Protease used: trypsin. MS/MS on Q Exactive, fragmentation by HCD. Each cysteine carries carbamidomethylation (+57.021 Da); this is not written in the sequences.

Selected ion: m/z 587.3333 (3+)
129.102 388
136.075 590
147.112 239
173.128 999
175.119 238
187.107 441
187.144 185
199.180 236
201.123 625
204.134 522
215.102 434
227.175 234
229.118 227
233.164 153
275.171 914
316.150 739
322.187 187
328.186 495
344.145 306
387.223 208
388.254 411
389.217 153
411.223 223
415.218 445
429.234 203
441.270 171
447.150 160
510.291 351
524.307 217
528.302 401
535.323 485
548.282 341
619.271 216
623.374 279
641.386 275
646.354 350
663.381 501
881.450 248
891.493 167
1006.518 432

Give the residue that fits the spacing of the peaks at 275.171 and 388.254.
Between the peaks lies a gap of 113.083, matching leucine or isoleucine (L/I), for which the residue mass is 113.084.

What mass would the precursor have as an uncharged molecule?
Multiplying (m/z − 1.00728) by 3 gives a neutral mass of 1758.978 Da.

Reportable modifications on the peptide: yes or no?
None.

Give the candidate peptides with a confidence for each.
TVDVLLIDDIQFIAGK
Estimated probability: 0.99

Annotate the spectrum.
147.11 y1, 204.13 y2, 275.17 y3, 388.25 y4, 535.32 y5, 663.38 y6, 891.49 y8, 1006.52 y9, 201.12 b2, 316.15 b3, 415.22 b4, 528.30 b5, 641.39 b6, 129.10 y1-H2O, 187.11 y2-NH3, 646.35 y6-NH3, 510.29 b5-H2O, 623.37 b6-H2O, 173.13 a2, 387.22 a4, 199.18 int. LL-CO, 215.10 int. VD, 227.18 int. LL, 229.12 int. ID, 328.19 int. DVL, 344.15 int. IDD, 389.22 int. IQF, 441.27 int. DVLL

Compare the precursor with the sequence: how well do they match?
Theory gives m/z 587.3329; the error is then +0.7 ppm.